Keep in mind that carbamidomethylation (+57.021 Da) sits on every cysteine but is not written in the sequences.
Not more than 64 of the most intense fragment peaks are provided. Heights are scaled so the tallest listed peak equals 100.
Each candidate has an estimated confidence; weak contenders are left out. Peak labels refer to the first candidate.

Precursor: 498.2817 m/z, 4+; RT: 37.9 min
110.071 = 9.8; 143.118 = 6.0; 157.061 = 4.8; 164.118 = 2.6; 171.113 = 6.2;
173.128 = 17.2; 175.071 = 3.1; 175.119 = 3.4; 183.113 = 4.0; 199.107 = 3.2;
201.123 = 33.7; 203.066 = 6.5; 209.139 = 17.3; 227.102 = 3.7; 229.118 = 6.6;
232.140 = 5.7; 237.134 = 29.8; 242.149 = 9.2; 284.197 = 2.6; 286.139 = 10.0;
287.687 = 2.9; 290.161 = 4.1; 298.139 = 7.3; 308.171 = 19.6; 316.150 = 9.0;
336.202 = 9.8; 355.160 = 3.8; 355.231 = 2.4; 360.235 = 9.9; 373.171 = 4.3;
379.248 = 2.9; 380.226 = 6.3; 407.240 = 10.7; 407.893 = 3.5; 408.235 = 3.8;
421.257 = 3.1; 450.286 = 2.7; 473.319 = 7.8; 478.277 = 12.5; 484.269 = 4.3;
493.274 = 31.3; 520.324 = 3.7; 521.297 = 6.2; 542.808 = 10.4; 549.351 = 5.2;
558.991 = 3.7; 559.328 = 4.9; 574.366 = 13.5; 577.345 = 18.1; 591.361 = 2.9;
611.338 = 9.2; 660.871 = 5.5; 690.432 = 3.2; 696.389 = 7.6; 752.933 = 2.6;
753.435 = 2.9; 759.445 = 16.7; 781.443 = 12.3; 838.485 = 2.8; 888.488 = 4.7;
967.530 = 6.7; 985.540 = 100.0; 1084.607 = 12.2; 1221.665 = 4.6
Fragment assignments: {"y1": 175.12, "y2": 232.14, "y3": 360.24, "y4": 473.32, "y5": 574.37, "y5++": 287.69, "y7": 759.45, "y7++": 380.23, "y8": 888.49, "y9": 985.54, "y9++": 493.27, "y10": 1084.61, "y10++": 542.81, "y11": 1221.67, "y11++": 611.34, "y11+++": 407.89, "y12++": 660.87, "y13++": 696.39, "y14++": 752.93, "y15++": 781.44, "y15+++": 521.30, "y16+++": 558.99, "b2": 201.12, "b3": 316.15, "y9-H2O": 967.53, "y9-H2O++": 484.27, "b2-H2O": 183.11, "b3-H2O": 298.14, "a2": 173.13, "internal LG-CO": 143.12, "internal LG": 171.11, "internal SD-CO": 175.07, "internal PE-CO": 199.11, "internal SD": 203.07, "internal VH-CO": 209.14, "internal PE": 227.10, "internal DL": 229.12, "internal VH": 237.13, "internal GLA": 242.15, "internal LGL": 284.20, "internal DLG": 286.14, "internal AVH": 308.17, "internal VHV": 336.20, "internal LGLA": 355.23, "internal SDLG": 373.17, "internal AVHV": 407.24, "internal LAVH": 421.26, "imm(H)": 110.07, "y16+++ isotope": 559.33, "y14++ isotope": 753.44}
First choice: ISDLGLAVHVPEGQTIKGR 99%
PTMs: none; Chemical formula: C87H148N26O27; Calculated monoisotopic mass: 1989.1007 Da; Mass error: -1.5 ppm; Intensity explained: 88%; Cleavages seen: 16 of 18; Protein: G protein-coupled receptor kinase 6 (GRK6, P43250); Residues: 327-345; Organism: Homo sapiens; Observed mass: 1989.098 Da

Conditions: Source species: Homo sapiens. Protein cleavage by trypsin. Fragmentation method: HCD.